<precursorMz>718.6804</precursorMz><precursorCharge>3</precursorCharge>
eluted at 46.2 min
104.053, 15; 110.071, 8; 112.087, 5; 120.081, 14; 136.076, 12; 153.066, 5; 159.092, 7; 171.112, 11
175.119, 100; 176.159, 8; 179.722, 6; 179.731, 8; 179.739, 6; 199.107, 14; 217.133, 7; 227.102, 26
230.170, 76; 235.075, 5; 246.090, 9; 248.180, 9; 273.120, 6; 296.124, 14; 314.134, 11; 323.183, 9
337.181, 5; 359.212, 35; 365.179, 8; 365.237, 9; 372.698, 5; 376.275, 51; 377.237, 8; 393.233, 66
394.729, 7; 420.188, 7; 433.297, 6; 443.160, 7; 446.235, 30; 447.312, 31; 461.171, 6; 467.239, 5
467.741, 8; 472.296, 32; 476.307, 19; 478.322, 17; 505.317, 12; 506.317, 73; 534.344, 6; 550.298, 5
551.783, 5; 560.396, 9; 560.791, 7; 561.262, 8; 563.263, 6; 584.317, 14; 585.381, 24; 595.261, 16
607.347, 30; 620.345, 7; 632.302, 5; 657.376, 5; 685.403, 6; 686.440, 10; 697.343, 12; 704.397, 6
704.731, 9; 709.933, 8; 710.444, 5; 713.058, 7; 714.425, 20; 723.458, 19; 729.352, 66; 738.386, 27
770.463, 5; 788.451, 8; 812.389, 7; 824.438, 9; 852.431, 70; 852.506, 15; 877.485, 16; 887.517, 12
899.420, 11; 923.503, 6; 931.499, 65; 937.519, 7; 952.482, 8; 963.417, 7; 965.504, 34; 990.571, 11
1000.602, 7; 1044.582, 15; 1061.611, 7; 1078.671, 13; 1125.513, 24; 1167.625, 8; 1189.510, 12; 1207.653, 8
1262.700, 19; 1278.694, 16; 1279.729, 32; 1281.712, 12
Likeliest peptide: [+229.1629]-FVMMNLPESM[+15.9949]PADAAER
Match confidence: 0.99
Formula: C89[13C]4H149N22[15N]O29S3 | Precursor error: +1.6 ppm | Explained intensity: 37% | Bonds covered: 12 of 16 | Taxon: Oceanidesulfovibrio marinus | Residues the ladder does not order: P7-E8, S9-M10, A14-E16
Annotated peaks:
104.053	immonium M
112.087	immonium R-NH3
120.081	immonium F
175.119	y1
230.170	intact tag
296.124	internal PES-H2O
314.134	internal PES
365.179	y7++
377.237	b1
446.235	y4
461.171	internal PESM[+15.9949]
476.307	b2
561.262	y5
563.263	y11-CH4SO++
595.261	y11++
607.347	b3
632.302	y6
697.343	parent-CH4SO+++
729.352	y7
738.386	b4
812.389	y8-CH4SO
824.438	a5
852.431	b5
899.420	y9-CH4SO
963.417	y9
1125.513	y11-CH4SO
1189.510	y11
Apparently also in the isolation window: [+229.1629]-ELIEYIAK[+229.1629] [z=2] - y1 376.275, y2 447.312, b2 472.296, y3 560.396, b3 585.381, b4 714.425, y4 723.458, y5 852.506, b5 877.485, b6 990.571, b7 1061.611, y7 1078.671

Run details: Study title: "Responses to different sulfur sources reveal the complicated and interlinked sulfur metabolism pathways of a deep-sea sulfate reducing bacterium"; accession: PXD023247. Taxon: Oceanidesulfovibrio marinus. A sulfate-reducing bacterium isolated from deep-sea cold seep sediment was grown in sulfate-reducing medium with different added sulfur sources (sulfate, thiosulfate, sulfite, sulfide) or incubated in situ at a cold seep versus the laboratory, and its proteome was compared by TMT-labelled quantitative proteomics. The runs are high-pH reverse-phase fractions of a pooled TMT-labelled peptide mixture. Recorded for this sample: run type: fraction series; strain: CS1; material: cells. Protease: trypsin. Instrument used: Q Exactive Plus. Fragmentation used: HCD.